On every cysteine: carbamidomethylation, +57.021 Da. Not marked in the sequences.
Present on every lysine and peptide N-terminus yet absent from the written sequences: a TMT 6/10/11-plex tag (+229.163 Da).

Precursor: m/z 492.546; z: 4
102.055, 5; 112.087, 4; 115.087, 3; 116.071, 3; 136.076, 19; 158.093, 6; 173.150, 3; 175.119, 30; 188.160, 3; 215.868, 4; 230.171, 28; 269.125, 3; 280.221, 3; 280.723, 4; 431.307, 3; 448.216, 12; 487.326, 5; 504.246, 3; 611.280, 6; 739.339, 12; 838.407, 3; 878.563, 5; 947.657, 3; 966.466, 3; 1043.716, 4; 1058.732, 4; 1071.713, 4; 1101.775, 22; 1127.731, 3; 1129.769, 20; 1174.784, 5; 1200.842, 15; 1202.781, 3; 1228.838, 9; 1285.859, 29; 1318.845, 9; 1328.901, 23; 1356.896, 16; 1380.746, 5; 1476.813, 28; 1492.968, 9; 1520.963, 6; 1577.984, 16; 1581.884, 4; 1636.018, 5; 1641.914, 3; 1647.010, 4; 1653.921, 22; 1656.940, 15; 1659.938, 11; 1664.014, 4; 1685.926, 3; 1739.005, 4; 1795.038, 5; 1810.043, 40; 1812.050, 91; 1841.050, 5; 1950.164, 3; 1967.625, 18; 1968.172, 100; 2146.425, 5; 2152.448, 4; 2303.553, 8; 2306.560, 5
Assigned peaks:
y1	175.119
b7	1285.859
cleaved tag	230.171
a8	1328.901
a5	1101.775
b5	1129.769
imm(Y)	136.076
b8	1356.896
a6	1200.842
y7	739.339
y4	448.216
b6	1228.838
y5	611.280
y1-NH3	158.093
y12	1380.746
imm(E)	102.055
a11	1636.018
imm(R-NH3)	112.087
b11	1664.014
b4	1058.732
y10	966.466
y8	838.407
Peptide call: KGKGAVGAYGSER - 99%
Modifications: only the fixed ones
Theoretical neutral mass: 1966.1568 Da
Explained intensity: 37%
Bond coverage: 10 of 12
Protein: Tuftelin-interacting protein 11 (TFIP11, Q9UBB9)
Residues: 185-197
Species: Homo sapiens
Neutral mass: 1966.155 Da
Order not shown by the fragments: G2-K3, G10-S11

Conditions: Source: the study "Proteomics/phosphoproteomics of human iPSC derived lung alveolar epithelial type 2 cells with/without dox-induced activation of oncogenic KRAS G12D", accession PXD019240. Sample origin: Homo sapiens. The proteins underwent trypsin digestion. What were the spectra measured on? Q Exactive HF-X. Peaks come from MaxQuant's processed lists, in which most multiply charged fragments are given as 1+.